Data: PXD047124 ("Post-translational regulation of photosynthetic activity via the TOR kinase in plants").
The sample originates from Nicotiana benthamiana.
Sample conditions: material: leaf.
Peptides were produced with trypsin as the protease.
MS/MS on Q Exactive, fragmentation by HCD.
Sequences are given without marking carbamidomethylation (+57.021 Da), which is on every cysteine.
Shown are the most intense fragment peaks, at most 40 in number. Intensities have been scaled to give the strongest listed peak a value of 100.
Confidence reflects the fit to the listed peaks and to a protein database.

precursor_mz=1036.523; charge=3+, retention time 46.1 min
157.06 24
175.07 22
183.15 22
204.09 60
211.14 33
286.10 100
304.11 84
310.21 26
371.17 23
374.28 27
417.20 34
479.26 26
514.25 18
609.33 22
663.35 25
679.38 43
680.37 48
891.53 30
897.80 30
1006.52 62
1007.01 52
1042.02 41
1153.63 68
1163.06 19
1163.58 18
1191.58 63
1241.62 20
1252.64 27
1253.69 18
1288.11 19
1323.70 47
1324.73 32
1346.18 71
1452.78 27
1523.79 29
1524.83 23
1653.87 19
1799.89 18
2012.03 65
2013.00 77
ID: SSELPLVGNQAPDFEAEAVFDQEFIKVK
Probability correct: 0.99
Modified residues: none
Formula: C141H215N33O46
Theoretical neutral mass: 3106.5499 Da
Matched intensity: 65%
Bond coverage: 15 of 27
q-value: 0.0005
Termini: one end was not made by the enzyme
Residues the ladder does not order: L6-V7, N9-Q10, P12-D13, F14-E15, A18-V19, F20-D21, Q22-I25, K26-K28
Matched peaks: b2-H2O at 157.06; b2 at 175.07; LP-CO internal at 183.15; LP internal at 211.14; b3-H2O at 286.10; b3 at 304.11; PLV internal at 310.21; GNQA internal at 371.17; y3 at 374.28; b4 at 417.20; b5 at 514.25; b6-H2O at 609.33; y7 at 891.53; y17²⁺ at 1006.52; y18²⁺ at 1042.02; y9 at 1153.63; y20²⁺ at 1163.06; y21²⁺ at 1191.58; y11 at 1323.70; y24²⁺ at 1346.18; y12 at 1452.78; y13 at 1523.79; y15 at 1799.89; y17 at 2012.03